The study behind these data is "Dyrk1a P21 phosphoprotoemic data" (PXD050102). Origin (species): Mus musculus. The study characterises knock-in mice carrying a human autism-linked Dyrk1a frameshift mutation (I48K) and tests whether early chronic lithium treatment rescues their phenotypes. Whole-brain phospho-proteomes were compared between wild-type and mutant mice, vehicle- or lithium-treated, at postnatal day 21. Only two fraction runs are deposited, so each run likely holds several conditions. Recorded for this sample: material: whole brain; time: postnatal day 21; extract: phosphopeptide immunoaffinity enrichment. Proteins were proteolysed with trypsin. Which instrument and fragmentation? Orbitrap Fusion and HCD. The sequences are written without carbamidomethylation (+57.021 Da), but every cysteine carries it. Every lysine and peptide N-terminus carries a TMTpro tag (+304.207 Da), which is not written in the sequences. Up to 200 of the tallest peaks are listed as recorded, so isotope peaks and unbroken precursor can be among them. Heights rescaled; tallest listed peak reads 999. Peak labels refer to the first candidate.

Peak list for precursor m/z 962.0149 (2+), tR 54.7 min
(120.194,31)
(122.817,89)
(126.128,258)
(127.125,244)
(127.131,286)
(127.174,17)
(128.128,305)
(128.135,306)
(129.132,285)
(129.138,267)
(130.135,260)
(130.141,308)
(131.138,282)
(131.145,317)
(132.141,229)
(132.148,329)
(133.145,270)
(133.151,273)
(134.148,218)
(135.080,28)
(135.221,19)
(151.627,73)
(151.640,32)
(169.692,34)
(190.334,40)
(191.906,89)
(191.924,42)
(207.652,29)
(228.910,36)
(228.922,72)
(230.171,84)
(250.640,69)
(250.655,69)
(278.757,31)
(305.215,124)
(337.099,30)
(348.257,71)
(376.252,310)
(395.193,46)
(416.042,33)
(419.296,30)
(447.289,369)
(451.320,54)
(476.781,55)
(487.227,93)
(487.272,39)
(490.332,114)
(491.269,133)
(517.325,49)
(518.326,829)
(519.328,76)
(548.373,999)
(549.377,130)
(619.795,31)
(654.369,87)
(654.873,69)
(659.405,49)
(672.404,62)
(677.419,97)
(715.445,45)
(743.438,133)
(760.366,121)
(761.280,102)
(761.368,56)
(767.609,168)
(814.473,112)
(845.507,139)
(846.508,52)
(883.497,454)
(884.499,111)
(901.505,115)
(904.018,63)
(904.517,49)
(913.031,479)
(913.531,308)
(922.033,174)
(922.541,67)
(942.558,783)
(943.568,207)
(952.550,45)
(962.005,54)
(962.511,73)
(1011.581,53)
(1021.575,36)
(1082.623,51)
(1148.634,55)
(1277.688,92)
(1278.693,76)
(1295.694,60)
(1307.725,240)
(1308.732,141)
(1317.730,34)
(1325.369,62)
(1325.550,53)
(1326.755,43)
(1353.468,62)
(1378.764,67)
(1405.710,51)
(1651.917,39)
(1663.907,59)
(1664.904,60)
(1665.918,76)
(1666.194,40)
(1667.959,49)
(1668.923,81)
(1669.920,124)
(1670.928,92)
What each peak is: 126.128 is tag reporter | 127.125 is tag reporter | 127.131 is tag reporter | 128.128 is tag reporter | 128.135 is tag reporter | 129.132 is tag reporter | 129.138 is tag reporter | 130.135 is tag reporter | 130.141 is tag reporter | 131.138 is tag reporter | 131.145 is tag reporter | 132.141 is tag reporter | 132.148 is tag reporter | 133.145 is tag reporter | 133.151 is tag reporter | 134.148 is tag reporter | 305.215 is intact tag | 348.257 is a1 | 376.252 is b1 | 395.193 is internal-PPAE | 419.296 is a2 | 447.289 is b2 | 451.320 is y1 | 490.332 is a3 | 518.326 is b3 | 519.328 is b3 isotope | 548.373 is y2 | 549.377 is y2 isotope | 654.369 is y11-H3PO4^2 | 654.873 is y11-H3PO4^2 isotope | 659.405 is y3-H2O | 672.404 is b5 | 677.419 is y3 | 715.445 is a6 | 743.438 is b6 | 814.473 is b7 | 845.507 is y5 | 846.508 is y5 isotope | 883.497 is b8-H3PO4 | 884.499 is b8-H3PO4 isotope | 913.031 is prec-H3PO4^2 | 913.531 is prec-H3PO4^2 isotope | 942.558 is y6 | 943.568 is y6 isotope | 1011.581 is y7-H3PO4 | 1082.623 is y8-H3PO4 | 1148.634 is b11-H3PO4 | 1277.688 is b12-H3PO4 | 1278.693 is b12-H3PO4 isotope | 1307.725 is y11-H3PO4 | 1308.732 is y11-H3PO4 isotope | 1378.764 is y12-H3PO4 | 1405.710 is y11
Peptide: AAAPGAAS(+79.97)PPAEPK 0.99
Modifications: phosphorylation on S8
Calculated monoisotopic mass: 1922.0160 Da
Bond coverage: 11 of 13
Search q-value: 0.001
Source protein: Ubiquilin-2 (Ubqln2, Q9QZM0)
Observed mass: 1922.015 Da